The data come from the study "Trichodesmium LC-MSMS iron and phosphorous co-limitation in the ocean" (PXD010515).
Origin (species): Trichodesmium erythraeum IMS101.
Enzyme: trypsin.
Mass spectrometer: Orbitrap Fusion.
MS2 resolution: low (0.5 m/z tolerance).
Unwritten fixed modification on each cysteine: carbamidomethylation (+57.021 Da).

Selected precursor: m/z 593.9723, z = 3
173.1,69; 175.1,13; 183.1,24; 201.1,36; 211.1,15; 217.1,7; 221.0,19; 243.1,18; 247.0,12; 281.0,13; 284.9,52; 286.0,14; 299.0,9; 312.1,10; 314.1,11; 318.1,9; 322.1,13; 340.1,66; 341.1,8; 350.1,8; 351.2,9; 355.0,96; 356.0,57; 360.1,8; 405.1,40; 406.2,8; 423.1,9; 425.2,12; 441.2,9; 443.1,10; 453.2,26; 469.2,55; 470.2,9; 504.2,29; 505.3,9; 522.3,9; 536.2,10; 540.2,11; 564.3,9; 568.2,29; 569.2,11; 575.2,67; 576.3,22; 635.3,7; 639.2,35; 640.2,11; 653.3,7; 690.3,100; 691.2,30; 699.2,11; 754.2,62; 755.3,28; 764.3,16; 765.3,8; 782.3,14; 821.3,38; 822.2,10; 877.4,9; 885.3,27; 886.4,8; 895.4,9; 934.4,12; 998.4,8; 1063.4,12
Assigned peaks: 175.1 y(1), 322.1 y(2), 469.2 y(3), 568.2 y(4), 284.9 y(4)++, 639.2 y(5), 754.2 y(6), 885.3 y(7), 998.4 y(8), 564.3 y(9)++, 201.1 b(2), 314.1 b(3), 540.2 b(5), 653.3 b(6), 782.3 b(7), 895.4 b(8), 183.1 b(2)-H2O, 425.2 b(4)-H2O, 522.3 b(5)-H2O, 635.3 b(6)-H2O, 173.1 a(2), 443.1 b(4) or y(7)++, 470.2 y(3) iso1, 569.2 y(4) iso1, 640.2 y(5) iso1, 755.3 y(6) iso1, 886.4 y(7) iso1
Interpretation: TVLEPLELMDAVFM[+15.9949]R - 0.99
Mods: oxidation on M14
Precursor mass error: +0.2 ppm
Explained intensity: 41%
Species: Trichodesmium erythraeum
Order not shown by the fragments: T1-V2, E4-P5